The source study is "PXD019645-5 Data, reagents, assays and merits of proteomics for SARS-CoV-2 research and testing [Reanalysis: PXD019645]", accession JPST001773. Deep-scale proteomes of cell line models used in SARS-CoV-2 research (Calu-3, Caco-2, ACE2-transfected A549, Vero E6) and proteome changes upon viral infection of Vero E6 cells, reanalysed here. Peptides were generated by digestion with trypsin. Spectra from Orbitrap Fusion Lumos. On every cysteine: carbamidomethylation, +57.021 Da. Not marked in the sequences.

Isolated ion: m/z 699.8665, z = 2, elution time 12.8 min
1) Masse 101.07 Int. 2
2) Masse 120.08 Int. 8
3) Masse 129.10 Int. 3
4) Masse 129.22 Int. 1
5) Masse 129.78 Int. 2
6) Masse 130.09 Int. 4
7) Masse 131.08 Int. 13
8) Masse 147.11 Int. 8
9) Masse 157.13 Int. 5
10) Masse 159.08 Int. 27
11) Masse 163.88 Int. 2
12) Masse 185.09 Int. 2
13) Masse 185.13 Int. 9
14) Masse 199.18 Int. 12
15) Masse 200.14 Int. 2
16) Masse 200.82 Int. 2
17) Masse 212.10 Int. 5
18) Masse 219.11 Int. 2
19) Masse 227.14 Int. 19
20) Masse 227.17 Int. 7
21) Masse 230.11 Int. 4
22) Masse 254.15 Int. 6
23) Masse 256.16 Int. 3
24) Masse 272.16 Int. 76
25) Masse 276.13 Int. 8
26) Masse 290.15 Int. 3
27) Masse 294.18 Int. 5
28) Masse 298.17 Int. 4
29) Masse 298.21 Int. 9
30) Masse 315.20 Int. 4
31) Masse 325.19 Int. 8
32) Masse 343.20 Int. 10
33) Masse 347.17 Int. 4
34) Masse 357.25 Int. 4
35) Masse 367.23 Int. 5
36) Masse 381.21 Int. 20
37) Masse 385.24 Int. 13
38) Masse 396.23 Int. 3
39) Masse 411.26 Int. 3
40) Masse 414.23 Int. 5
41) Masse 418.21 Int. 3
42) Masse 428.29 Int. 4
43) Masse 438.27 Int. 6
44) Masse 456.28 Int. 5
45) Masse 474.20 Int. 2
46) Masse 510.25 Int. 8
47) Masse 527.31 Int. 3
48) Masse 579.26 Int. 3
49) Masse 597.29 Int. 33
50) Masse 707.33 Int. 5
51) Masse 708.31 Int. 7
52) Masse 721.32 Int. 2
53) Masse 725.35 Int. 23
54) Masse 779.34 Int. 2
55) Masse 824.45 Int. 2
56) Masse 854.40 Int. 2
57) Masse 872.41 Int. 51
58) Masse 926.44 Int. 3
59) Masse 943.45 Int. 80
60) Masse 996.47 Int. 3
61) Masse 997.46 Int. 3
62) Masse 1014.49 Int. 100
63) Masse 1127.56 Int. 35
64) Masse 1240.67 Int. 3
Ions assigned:
- 1014.49: y(9)
- 943.45: y(8)
- 272.16: b(3)
- 872.41: y(7)
- 1127.56: y(10)
- 597.29: y(5)
- 159.08: b(2)
- 725.35: y(6)
- 381.21: y(3)
- 385.24: b(4)
- 131.08: a(2)
- 199.18: internal-LL-CO
- 185.13: internal-AL
- 298.21: internal-ALL
- 147.11: y(1)
- 120.08: immonium F
- 510.25: y(4)
- 276.13: internal-FQ
- 227.17: internal-LL
- 708.31: y(6)-NH3
- 254.15: b(3)-H2O
- 438.27: b(5)-H2O
- 707.33: y(6)-H2O
- 456.28: b(5)
- 367.23: b(4)-H2O
- 157.13: internal-AL-CO
- 294.18: y(2)
- 347.17: internal-AFQ
- 357.25: a(4)
- 130.09: y(1)-NH3
- 428.29: a(5)
- 129.10: y(1)-H2O
- 418.21: internal-AAFQ
- 997.46: y(9)-NH3
- 256.16: internal-LAA
- 996.47: y(9)-H2O
- 527.31: b(6)
- 290.15: internal-AAF
- 854.40: y(7)-H2O
- 219.11: internal-AF
- 101.07: immonium Q
Best match: SALLAAFQSESFK (very strong, 99%)
Modified residues: none
Backbone bonds with an ion: 11 of 12
Order not fixed by the main ion series: S1-A2